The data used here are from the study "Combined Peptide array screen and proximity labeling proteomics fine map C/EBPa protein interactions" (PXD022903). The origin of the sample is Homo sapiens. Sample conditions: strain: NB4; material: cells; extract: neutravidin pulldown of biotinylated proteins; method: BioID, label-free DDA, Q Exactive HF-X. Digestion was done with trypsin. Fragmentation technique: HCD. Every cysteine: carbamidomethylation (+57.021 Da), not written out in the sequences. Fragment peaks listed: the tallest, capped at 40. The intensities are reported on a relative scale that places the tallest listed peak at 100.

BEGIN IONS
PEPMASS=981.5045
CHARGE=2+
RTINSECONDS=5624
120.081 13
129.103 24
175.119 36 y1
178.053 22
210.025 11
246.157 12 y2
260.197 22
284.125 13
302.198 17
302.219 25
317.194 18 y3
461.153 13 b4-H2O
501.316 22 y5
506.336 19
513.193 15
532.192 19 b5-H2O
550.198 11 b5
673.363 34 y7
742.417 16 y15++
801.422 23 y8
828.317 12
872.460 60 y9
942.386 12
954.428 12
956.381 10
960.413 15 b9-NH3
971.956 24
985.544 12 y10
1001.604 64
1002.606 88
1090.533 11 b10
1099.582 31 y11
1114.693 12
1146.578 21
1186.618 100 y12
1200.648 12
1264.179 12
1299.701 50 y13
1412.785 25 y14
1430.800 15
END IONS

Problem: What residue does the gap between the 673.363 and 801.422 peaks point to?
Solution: The difference is 128.059, which corresponds to glutamine (Q), residue mass 128.059.

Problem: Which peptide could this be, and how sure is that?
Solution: EMSMALLSNLAQGDALAAR
How sure: 90%
Next best: none

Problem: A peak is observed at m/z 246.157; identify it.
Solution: At m/z 246.157 the ion is y2, which denotes the last 2 residues (AR), charge 1+.

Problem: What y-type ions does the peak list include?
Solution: y1, y2, y3, y5, y7, y8, y9, y10, y11, y12, y13, y14 and y15.